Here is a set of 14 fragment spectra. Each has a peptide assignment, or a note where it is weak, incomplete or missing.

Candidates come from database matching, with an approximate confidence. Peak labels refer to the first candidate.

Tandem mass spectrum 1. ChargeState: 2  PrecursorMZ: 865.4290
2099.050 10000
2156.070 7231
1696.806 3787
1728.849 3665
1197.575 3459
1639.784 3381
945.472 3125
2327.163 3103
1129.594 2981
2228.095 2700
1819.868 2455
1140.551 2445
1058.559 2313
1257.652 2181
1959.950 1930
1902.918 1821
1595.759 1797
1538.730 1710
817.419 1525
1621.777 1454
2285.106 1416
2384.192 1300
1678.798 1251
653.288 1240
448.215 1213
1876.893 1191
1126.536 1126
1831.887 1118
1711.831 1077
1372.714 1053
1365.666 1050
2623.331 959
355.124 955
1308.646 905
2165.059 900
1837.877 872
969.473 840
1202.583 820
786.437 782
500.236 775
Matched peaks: y4 = 448.215, y7 +QQL = 817.419, y8 +Q = 945.472, y9 +L = 1058.559, y10 +A = 1129.594, y11 +Q = 1257.652, b4-H2O = 355.124, b7-H2O = 653.288, p = 1728.849
Match: EAGDVQALQQQLSDAR at M+1
Probability correct: 90%
Calculated monoisotopic mass: 1727.8438 Da
Explained intensity: 23%
Backbone bonds with an ion: 6 of 15
Organism: Verticillium dahliae
Neutral mass: 1728.843 Da (M+1 peak)

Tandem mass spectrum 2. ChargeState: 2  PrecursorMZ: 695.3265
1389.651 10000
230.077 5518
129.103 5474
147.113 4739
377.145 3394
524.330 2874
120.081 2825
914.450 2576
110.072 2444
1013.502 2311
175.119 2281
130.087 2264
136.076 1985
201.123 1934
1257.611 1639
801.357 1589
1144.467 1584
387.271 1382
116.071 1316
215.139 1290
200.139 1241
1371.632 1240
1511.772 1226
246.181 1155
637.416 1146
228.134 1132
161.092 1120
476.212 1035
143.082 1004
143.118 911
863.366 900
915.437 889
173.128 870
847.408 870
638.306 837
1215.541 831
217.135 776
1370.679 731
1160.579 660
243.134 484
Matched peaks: y1 +K = 147.113, y2 +V = 246.181, y7 = 801.357, y8 +I = 914.450, y9 +V = 1013.502, y10 +F = 1160.579, b2 +DN = 230.077, b3 +F = 377.145, b4 +V = 476.212, b10 = 1144.467, y1-H2O = 129.103, y1-NH3 = 130.087, y11-NH3 = 1257.611, p = 1389.651, F immonium = 120.081
Match: DNFVITDESTVK and a sodium ion in place of a proton (+21.982 Da), position not fixed by the fragments
Probability correct: 90%
Neutral mass: 1388.638 Da

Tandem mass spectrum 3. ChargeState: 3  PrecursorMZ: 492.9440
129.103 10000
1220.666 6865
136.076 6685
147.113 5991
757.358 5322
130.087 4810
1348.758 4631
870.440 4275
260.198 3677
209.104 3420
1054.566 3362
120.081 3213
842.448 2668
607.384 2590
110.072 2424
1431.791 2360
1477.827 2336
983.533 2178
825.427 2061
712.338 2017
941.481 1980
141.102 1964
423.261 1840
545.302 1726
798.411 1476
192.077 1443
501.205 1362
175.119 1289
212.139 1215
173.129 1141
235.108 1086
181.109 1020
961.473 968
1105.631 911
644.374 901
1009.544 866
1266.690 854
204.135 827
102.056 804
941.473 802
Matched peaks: y1 +K = 147.113, y2 +L = 260.198, y3 +Y = 423.261, y5 +IA = 607.384, y9 = 1105.631, y10 +D = 1220.666, y11 +K = 1348.758, b6 = 757.358, b7 +L = 870.440, b8 +I = 983.533, b9 +A = 1054.566, y1-H2O = 129.103, y1-NH3 = 130.087, b2-H2O 2+ = 120.081, a7 = 842.448, int AY = 235.108, int DRND = 501.205, Y immonium = 136.076
Match: [Carbamidomethyl]-AKDRNDLIAYLK
Probability correct: 80%
Alternative assignments: AK[Carbamidomethyl]DRNDLIAYLK (5%); anything else (15%)
Organism: Verticillium dahliae
Neutral mass: 1475.810 Da

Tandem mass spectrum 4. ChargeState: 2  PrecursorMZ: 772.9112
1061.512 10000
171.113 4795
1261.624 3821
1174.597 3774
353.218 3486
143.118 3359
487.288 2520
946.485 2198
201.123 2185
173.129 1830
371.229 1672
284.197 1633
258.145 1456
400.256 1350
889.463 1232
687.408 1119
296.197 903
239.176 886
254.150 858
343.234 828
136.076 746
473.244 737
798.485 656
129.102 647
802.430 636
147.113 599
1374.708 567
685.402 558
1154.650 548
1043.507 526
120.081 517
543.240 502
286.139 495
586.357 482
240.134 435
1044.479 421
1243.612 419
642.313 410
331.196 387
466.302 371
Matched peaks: y1 +K = 147.113, y3 +PV = 343.234, y4 +G = 400.256, y5 +S = 487.288, y6 +V = 586.357, y7 +T = 687.408, y8 +D = 802.430, y9 +S = 889.463, y10 +G = 946.485, y11 +N[Deamidated] = 1061.512, y12 +L = 1174.597, y13 +S = 1261.624, y14 +L = 1374.708, b2 +AV = 171.113, b3 +L = 284.197, b4 +S = 371.229, y1-H2O = 129.102, y11-H2O = 1043.507, y11-NH3 = 1044.479, y13-H2O = 1243.612, b4-H2O = 353.218, b5-H2O = 466.302, a2 = 143.118, int LS-CO = 173.129, int LS = 201.123, int GPV = 254.150, int LN[Deamidated]G = 286.139
Match: AVLSLN[Deamidated]GSDTVSGPVK
Probability correct: 99%
Calculated monoisotopic mass: 1543.8094 Da
Explained intensity: 86%
Backbone bonds with an ion: 13 of 15
Neutral mass: 1543.808 Da

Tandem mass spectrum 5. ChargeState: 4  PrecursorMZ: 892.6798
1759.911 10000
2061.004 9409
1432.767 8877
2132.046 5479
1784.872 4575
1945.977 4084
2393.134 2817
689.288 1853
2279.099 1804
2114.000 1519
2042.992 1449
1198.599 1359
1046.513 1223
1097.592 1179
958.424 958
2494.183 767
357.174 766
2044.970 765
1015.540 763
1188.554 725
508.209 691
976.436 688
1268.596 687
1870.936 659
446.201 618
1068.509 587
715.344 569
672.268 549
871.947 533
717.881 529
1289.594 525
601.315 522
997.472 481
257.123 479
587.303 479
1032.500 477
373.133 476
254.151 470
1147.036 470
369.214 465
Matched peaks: y10 = 1097.592, y13 +PHT = 1432.767, y16 +PTE = 1759.911, y16 3+ = 587.303, y18 +GE = 1945.977, y19 +N[Deamidated] = 2061.004, y20 +A = 2132.046, y21 +F = 2279.099, b6 = 689.288, b9 +SLS = 976.436, b12 +VVD = 1289.594, y4-NH3 2+ = 254.151, y16-NH3 2+ = 871.947, y17-H2O = 1870.936, y19-H2O = 2042.992, y20-H2O = 2114.000, y22-H2O 2+ = 1188.554, b5-H2O = 508.209, b6-NH3 = 672.268, b9-H2O = 958.424, int AN[Deamidated]GE = 373.133, int PQGY = 446.201
Match: ENPQGYSLSVVDFAN[Deamidated]GEPTEPHTSANSLTHIVR
Probability correct: 85%
Alternative assignments: anything else (15%)
Calculated monoisotopic mass: 3566.6914 Da
Explained intensity: 74%
Backbone bonds with an ion: 9 of 32
Organism: Verticillium dahliae
Neutral mass: 3566.690 Da

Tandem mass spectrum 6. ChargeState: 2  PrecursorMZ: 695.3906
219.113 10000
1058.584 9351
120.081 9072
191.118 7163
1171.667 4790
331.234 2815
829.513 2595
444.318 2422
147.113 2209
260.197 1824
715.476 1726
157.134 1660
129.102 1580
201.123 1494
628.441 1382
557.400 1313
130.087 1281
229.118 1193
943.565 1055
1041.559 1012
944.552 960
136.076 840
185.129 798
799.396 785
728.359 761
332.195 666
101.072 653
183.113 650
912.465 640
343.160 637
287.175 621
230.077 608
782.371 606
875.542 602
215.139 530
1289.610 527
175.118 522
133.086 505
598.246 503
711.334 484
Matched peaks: y1 +K = 147.113, y2 +L = 260.197, y3 +A = 331.234, y4 +L = 444.318, y5 +L = 557.400, y6 +A = 628.441, y7 +S = 715.476, y8 +N = 829.513, y9 +N = 943.565, y10 +N[Deamidated] = 1058.584, y11 +L = 1171.667, b2 +FA = 219.113, b3 +L = 332.195, y1-H2O = 129.102, y1-NH3 = 130.087, y10-NH3 = 1041.559, a2 = 191.118, int AL-CO = 157.134, int AL = 185.129, int LN[Deamidated]-CO = 201.123, int LN[Deamidated] = 229.118, int N[Deamidated]N = 230.077, int LN[Deamidated]N = 343.160, F immonium = 120.081
Match: FALN[Deamidated]NNSALLALK
Probability correct: 55%
Alternative assignments: FALNN[Deamidated]NSALLALK (40%)
Neutral mass: 1388.767 Da

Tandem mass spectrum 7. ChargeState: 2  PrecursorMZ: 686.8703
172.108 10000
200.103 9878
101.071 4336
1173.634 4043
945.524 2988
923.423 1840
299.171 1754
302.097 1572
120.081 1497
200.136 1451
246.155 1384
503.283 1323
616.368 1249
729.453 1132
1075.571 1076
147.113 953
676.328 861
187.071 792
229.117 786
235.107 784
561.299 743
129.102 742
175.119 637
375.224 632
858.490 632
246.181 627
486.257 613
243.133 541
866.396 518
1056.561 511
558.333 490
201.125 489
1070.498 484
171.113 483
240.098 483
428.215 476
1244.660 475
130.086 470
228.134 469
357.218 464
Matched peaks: y1 +K = 147.113, y2 +V = 246.181, y3 +E = 375.224, y4 +Q = 503.283, y5 +L = 616.368, y6 +L = 729.453, y7 +E = 858.490, y8 +S = 945.524, y10 +VE = 1173.634, b2 +[Carbamidomethyl]-AA = 200.103, b3 +V = 299.171, b4 +E = 428.215, y1-H2O = 129.102, y1-NH3 = 130.086, y4-NH3 = 486.257, y9-H2O = 1056.561, a1 = 101.071, a2 = 172.108, int AV = 171.113, int VE-CO = 201.125, int VE = 229.117, int EL = 243.133
Match: [Carbamidomethyl]-AAVESELLQEVK
Probability correct: 70%
Alternative assignments: anything else (30%)
Neutral mass: 1371.726 Da

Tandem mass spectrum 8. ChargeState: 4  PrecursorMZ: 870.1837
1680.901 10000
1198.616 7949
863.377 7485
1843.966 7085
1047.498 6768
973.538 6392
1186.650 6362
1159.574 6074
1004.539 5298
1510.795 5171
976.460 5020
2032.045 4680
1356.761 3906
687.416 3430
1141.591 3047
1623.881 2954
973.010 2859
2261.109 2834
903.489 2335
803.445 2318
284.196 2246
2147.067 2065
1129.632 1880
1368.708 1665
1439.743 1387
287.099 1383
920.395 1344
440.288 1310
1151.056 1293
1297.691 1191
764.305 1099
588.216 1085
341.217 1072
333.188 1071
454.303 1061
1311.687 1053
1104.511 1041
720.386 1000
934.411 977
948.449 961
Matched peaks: y6 = 687.416, y8 +TD = 903.489, y9 +T = 1004.539, y10 +H[Carbamidomethyl] = 1198.616, y11 +V = 1297.691, y12 +A = 1368.708, y13 +A = 1439.743, y13 2+ = 720.386, y14 +A = 1510.795, y15 +L = 1623.881, y16 +G = 1680.901, y17 +Y = 1843.966, y18 2+ +T = 973.010, y19 +S = 2032.045, y20 +D = 2147.067, y21 +N = 2261.109, y22 2+ +G = 1159.574, b6 = 764.305, b7 +V = 863.377, b8 +I = 976.460, b9 +A = 1047.498, y15-H2O 2+ = 803.445, y22-NH3 2+ = 1151.056, int VIA = 284.196, int GND = 287.099
Match: FKDEDEVIALGNDSTYGLAAAVH[Carbamidomethyl]TTDLNTAIR
Probability correct: 75%
Alternative assignments: anything else (25%)
Neutral mass: 3476.706 Da

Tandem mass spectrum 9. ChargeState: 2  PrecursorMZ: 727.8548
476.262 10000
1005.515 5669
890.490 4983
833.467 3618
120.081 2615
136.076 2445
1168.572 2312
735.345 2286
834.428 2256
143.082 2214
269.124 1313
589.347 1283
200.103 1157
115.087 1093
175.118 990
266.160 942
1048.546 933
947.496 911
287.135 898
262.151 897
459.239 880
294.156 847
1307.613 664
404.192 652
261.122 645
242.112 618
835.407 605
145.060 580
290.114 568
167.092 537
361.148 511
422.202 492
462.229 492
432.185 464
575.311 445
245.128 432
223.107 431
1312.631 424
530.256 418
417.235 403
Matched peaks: y1 +R = 175.118, y2 +S = 262.151, y4 +AE = 462.229, y5 +L = 575.311, y6 +C[Carbamidomethyl] = 735.345, y8 +LV = 947.496, y9 +T = 1048.546, y12 +N[Deamidated]GS = 1307.613, y2-NH3 = 245.128, F immonium = 120.081
Match: FN[Deamidated]GSTLVC[Carbamidomethyl]LAESR
Probability correct: 90%
Calculated monoisotopic mass: 1453.6871 Da
Explained intensity: 18%
Backbone bonds with an ion: 8 of 12
Organism: Verticillium dahliae
Neutral mass: 1453.695 Da

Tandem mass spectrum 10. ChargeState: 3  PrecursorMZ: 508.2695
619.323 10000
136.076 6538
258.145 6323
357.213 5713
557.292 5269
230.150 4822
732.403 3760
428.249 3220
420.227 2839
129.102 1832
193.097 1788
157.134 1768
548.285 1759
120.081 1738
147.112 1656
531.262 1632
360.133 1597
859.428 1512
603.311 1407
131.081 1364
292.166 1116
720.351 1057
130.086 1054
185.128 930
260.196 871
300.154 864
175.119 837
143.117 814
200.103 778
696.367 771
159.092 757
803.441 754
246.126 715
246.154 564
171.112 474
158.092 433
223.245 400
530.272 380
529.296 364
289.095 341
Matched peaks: y1 +K = 147.112, y2 +L = 260.196, y3 +C[Carbamidomethyl] = 420.227, y4 +Q = 548.285, y5 +A = 619.323, y6 +I = 732.403, y7 +A = 803.441, b2 +[Carbamidomethyl]-TV = 258.145, b3 +V = 357.213, b4 +A = 428.249, b5 +E = 557.292, b6 +Y = 720.351, y1-H2O = 129.102, y1-NH3 = 130.086, y4-H2O = 530.272, y4-NH3 = 531.262, a1 = 131.081, a2 = 230.150, a5 = 529.296, int VA-CO = 143.117, int AI-CO = 157.134, int VA = 171.112, int AI = 185.128, int AQ = 200.103, int QC[Carbamidomethyl] = 289.095, int VAE = 300.154, int AQC[Carbamidomethyl] = 360.133, Y immonium = 136.076
Match: [Carbamidomethyl]-TVVAEYAIAQC[Carbamidomethyl]LK
Probability correct: 75%
Alternative assignments: anything else (25%)
Neutral mass: 1521.787 Da

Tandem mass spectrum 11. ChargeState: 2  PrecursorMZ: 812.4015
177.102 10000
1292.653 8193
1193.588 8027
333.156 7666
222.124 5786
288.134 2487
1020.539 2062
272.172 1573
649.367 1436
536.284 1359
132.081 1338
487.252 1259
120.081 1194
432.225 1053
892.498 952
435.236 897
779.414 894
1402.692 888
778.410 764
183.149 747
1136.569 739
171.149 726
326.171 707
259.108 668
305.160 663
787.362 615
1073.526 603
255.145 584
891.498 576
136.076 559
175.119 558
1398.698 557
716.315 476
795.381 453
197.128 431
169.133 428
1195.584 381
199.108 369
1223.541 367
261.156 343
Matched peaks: y1 +R = 175.119, y2 +P = 272.172, y3 +Y = 435.236, y4 +T = 536.284, y5 +I = 649.367, y6 +E = 778.410, y7 +I = 891.498, y8 +E = 1020.539, b2 +[Carbamidomethyl]-FQ = 333.156, b3 +V = 432.225, y2-NH3 = 255.145, y12-NH3 = 1402.692, a1 = 177.102, a2 = 305.160, F immonium = 120.081, Y immonium = 136.076
Match: [Carbamidomethyl]-FQVGDEIEITYPR
Probability correct: 75%
Alternative assignments: anything else (25%)
Neutral mass: 1622.788 Da

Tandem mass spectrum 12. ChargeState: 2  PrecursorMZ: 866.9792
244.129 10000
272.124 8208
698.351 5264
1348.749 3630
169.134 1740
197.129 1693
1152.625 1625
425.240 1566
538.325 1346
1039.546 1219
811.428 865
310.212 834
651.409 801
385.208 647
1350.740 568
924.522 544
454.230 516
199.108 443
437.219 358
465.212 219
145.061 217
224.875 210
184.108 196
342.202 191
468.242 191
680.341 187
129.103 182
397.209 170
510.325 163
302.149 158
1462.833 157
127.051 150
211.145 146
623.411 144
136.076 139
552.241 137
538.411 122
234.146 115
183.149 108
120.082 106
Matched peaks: y2 +SK = 234.146, y3 +Y = 397.209, y4 +G = 454.230, y6 +PF = 698.351, y7 +L = 811.428, y8 +L = 924.522, y9 +D = 1039.546, y10 +I = 1152.625, y12 +PV = 1348.749, b2 +[Carbamidomethyl]-DV = 272.124, b3 +I = 385.208, y1-H2O = 129.103, y6-H2O = 680.341, a1 = 145.061, a2 = 244.129, int PV-CO = 169.134, int IP-CO = 183.149, int PV = 197.129, int IP = 211.145, int PFG = 302.149, int VIP = 310.212, int IDL = 342.202, int PVID = 425.240, int PFGY = 465.212, int PVIDL = 538.325, int PFGYS = 552.241, int PVIDLL = 651.409, F immonium = 120.082, Y immonium = 136.076
Match: [Carbamidomethyl]-DVIPVIDLLPFGYSK
Probability correct: 65%
Alternative assignments: anything else (35%)
Neutral mass: 1731.944 Da

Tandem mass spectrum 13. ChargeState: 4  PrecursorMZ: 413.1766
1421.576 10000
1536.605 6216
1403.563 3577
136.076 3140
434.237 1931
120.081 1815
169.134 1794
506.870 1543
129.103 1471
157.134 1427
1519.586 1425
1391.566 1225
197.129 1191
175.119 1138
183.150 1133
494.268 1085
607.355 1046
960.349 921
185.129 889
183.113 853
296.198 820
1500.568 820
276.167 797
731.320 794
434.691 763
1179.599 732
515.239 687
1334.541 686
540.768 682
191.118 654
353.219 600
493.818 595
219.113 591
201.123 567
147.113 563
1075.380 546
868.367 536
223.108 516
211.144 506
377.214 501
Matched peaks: y1 +R = 175.119, y2 +T = 276.167, y3 +T = 377.214, y4 +G = 434.237, y12 = 1334.541, y13 +S = 1421.576, y14 +D = 1536.605, y13-H2O = 1403.563, y14-NH3 = 1519.586, a2 = 201.123, int FA-CO = 191.118, int FA = 219.113, F immonium = 120.081
Match: LDSGNFAWASEGTTR and a calcium ion in place of two protons (+37.947 Da), position not fixed by the fragments
Probability correct: 90%
Neutral mass: 1648.677 Da

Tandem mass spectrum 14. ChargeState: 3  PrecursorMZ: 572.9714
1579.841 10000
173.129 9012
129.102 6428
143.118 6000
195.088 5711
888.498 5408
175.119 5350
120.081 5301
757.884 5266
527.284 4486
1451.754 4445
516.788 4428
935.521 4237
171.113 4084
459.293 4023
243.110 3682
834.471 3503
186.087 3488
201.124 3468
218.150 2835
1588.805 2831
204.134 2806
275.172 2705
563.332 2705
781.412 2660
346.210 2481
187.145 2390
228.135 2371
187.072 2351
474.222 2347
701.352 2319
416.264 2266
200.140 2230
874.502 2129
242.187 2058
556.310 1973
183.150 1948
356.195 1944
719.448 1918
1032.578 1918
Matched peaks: y2 +AK = 218.150, y5 +AGI = 459.293, y16 = 1579.841, y16 3+ = 527.284, b2 +HG = 195.088, y1-H2O = 129.102, y2-H2O = 200.140, y2-NH3 = 201.124, y6-NH3 = 556.310, y16-H2O 2+ = 781.412, int NAG = 243.110, int NAGI = 356.195
Match: HGITSLDVVIANAGIAK + a calcium ion in place of two protons (+37.947 Da) (site open)
Probability correct: 40%
Alternative assignments: anything else (60%)
Neutral mass: 1715.892 Da

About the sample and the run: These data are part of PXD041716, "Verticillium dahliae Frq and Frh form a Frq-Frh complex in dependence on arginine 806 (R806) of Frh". Origin (species): Verticillium dahliae JR2. Proteins were proteolysed with trypsin. What were the spectra measured on? Q Exactive HF. Note that fragments of known charge are reported as if singly charged.